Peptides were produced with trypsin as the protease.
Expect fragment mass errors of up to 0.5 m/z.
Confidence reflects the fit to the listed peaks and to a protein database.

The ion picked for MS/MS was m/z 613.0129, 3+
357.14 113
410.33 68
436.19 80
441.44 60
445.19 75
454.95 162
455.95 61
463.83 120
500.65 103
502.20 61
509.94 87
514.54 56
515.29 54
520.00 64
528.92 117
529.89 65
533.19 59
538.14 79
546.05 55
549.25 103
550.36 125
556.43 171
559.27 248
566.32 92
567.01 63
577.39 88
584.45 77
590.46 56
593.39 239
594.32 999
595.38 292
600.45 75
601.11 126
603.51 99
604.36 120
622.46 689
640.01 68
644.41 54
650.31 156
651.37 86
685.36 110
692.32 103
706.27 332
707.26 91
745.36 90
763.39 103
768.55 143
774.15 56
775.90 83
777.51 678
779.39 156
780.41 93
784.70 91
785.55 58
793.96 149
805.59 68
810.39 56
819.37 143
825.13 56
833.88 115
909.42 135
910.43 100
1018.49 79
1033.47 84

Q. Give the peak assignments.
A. y5+ 445.19 | y6+ 502.20 | y7+ 559.27 | y8+ 706.27 | y9+ 819.37 | y9++ 410.33 | y11+ 1033.47 | y13++ 622.46 | y16++ 777.51 | y17++ 833.88 | b6+ 594.32 | b10+ 1018.49 | b10++ 509.94 | b12++ 640.01 | b15++ 745.36 | b16++ 774.15 | b6-NH3+ 577.39 | b11++ or a6+ 566.32 | b6+ M+1 595.38 | y8+ M+1 707.26

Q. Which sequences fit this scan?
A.
* AVLPNVPITLIM[Oxidation]GGPGSGK (0.99)